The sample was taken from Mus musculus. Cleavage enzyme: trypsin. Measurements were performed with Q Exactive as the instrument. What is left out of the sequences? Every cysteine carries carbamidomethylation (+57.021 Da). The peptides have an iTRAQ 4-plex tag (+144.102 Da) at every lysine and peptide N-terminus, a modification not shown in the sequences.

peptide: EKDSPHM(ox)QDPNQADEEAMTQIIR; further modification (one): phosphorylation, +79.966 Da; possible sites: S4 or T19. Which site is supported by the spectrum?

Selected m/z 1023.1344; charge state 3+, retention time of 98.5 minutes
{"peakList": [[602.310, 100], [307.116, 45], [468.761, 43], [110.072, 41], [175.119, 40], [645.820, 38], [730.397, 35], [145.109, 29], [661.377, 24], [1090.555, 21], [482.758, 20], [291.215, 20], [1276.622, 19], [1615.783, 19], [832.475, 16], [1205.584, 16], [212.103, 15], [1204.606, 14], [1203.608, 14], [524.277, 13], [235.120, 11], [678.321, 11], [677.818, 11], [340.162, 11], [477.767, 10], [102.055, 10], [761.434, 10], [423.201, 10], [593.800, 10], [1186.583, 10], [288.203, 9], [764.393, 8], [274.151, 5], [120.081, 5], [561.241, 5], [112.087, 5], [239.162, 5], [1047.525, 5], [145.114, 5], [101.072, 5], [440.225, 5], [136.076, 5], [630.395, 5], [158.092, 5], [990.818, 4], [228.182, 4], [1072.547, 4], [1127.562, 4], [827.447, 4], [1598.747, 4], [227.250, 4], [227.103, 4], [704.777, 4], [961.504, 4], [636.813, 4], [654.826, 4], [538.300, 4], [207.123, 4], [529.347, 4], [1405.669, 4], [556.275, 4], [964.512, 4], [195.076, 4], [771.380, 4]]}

S4 accounts for y9 at 1090.555, y11 at 1276.622 and y14 at 1615.783, which T19 cannot do. The modification is on S4: EKDS(ph)PHM(ox)QDPNQADEEAMTQIIR.

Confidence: 0.99
Peak identities:
  101.072 imm(Q)
  102.055 imm(E)
  110.072 imm(H)
  112.087 imm(R-NH3)
  145.109 whole tag
  158.092 y1-NH3
  175.119 y1
  274.151 b1
  288.203 y2
  340.162 int(PNQ)
  482.758 b6-H3PO4^2
  529.347 y4
  556.275 b7-H3PO4^2
  630.395 y5
  661.377 b3
  677.818 b9-H3PO4^2
  678.321 b9-H3PO4^2 M+1
  730.397 b4-H3PO4
  761.434 y6
  827.447 b5-H3PO4
  832.475 y7
  964.512 b6-H3PO4
  1072.547 y9-H2O
  1090.555 y9
  1205.584 y10
  1276.622 y11
  1598.747 y14-NH3
  1615.783 y14